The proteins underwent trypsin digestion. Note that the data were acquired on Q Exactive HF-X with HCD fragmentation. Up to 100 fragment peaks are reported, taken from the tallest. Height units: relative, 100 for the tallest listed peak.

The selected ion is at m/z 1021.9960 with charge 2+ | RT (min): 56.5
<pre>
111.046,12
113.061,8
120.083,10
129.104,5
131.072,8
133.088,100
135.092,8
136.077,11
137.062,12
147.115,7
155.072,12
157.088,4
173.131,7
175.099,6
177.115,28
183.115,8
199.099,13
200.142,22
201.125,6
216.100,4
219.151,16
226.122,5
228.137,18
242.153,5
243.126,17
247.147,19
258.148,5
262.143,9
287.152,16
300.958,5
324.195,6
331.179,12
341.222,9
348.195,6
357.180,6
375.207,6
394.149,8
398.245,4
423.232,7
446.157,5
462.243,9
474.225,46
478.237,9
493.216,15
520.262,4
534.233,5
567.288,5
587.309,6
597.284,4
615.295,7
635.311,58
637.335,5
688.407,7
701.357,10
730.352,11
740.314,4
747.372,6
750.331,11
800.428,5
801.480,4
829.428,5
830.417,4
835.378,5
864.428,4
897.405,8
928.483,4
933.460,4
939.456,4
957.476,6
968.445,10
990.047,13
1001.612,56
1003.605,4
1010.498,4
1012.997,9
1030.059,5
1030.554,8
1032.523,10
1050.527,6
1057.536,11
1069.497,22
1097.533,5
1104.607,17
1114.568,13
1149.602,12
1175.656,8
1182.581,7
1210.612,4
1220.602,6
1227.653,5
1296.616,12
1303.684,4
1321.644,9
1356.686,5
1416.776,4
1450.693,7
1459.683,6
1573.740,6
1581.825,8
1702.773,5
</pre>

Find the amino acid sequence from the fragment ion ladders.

Since the precursor at m/z 1021.9960 has charge 2+, its neutral mass is 2041.977 Da.

Stepping through the y ions from the C-terminus, beginning from water plus a proton (19.018):
y1 147.115: +128.097 = K
y3 423.232: +276.117 = possibly E + F (order not shown)
y5 635.311: +212.079 = possibly D + P (order not shown)
y6 750.331: +115.020 = D
y7 897.405: +147.074 = F
y8 968.445: +71.040 = A
y9 1069.497: +101.052 = T
y10 1182.581: +113.084 = L/I
y11 1296.616: +114.035 = N
y12 1459.683: +163.067 = Y
y13 1573.740: +114.057 = N
y14 1702.773: +129.033 = E
What is left from the last y ion to MH+: 340.21 = a gap of unknown composition

b ions in order from the N-terminus, measured from a proton (1.007):
b2 228.137: +227.130 = possibly A + R, or L/I + N, or Q + V (order not shown)
b3 341.222: +113.085 = L/I
b ion 747.372: +406.150 = a gap of unknown composition

What the steps support is (227.130 Da)LENYNLTAFD(212.079 Da)(276.117 Da)K; they leave the rest open. Any L could be I.

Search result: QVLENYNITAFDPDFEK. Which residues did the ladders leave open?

QV weighs 227.127, for the gap of 227.130.
PD weighs 212.080, for the gap of 212.079.
FE weighs 276.111, for the gap of 276.117.
Total: 2041.963 Da calculated, 2041.977 Da from the precursor.

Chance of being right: 90%
Marked peaks: 120.083 = immonium F; 129.104 = y1-H2O; 136.077 = immonium Y; 147.115 = y1; 200.142 = a2; 228.137 = b2; 258.148 = y2-H2O; 324.195 = b3-NH3; 341.222 = b3; 357.180 = LEN internal; 423.232 = y3; 567.288 = b5-NH3; 635.311 = y5; 730.352 = y12^2+; 747.372 = b6; 750.331 = y6; 897.405 = y7; 957.476 = b8-NH3; 968.445 = y8; 1012.997 = precursor-H2O^2+; 1057.536 = b9-H2O; 1069.497 = y9; 1182.581 = y10; 1296.616 = y11; 1459.683 = y12; 1573.740 = y13; 1702.773 = y14
Likely interfering peptide: VFMDVETYEQVNLPDDK [z=2] - 247.147 = b2; 262.143 = y2; 474.225 = y4; 493.216 = b4; 587.309 = y5; 701.357 = y6; 800.428 = y7; 928.483 = y8; 1220.602 = y10; 1321.644 = y11; 1450.693 = y12